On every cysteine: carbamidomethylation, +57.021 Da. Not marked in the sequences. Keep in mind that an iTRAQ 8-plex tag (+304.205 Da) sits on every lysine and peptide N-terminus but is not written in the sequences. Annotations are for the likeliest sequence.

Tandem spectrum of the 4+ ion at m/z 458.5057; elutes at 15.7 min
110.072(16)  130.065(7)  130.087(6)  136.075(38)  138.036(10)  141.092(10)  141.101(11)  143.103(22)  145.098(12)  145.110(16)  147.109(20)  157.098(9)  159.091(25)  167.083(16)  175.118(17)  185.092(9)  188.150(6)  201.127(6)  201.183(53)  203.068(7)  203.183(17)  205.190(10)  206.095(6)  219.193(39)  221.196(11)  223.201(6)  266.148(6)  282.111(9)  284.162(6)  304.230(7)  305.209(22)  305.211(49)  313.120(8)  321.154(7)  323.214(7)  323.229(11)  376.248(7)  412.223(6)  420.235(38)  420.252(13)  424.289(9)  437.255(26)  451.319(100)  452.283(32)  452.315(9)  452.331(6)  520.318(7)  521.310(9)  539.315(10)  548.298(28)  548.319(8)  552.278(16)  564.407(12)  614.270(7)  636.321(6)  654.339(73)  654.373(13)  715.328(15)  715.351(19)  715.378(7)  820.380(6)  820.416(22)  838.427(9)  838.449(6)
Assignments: 451.319 is y1, 564.407 is y2, 452.283 is b1, 539.315 is b2, 654.339 is b3, 838.427 is b5, 820.416 is b5-H2O, 424.289 is a1, 266.148 is internal-PSV-H2O, 284.162 is internal-PSV, 412.223 is internal-PSVQ
Assignment: FSDPSVQSDIK (confidence 0.99)
Modifications: only the fixed ones
Formula: C67[13C]14H131N19[15N]2O26
Monoisotopic mass: 1829.9985 Da
Mass error: -2.6 ppm
Intensity explained: 27%
Backbone bonds with an ion: 6 of 10
From protein: Heat shock cognate 70 kDa protein (Ahy_B06g081994, A0A444YMG7)
Protein positions: 34-44
Organism: Arachis hypogaea

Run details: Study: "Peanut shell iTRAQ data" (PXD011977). Material from Arachis hypogaea was analysed. Experimental condition: run type: fraction series; material: shell; extract: high-pH reversed-phase peptide fraction; itraq channels: mixed treatment conditions. The digest was prepared with trypsin. Spectra from TripleTOF 5600.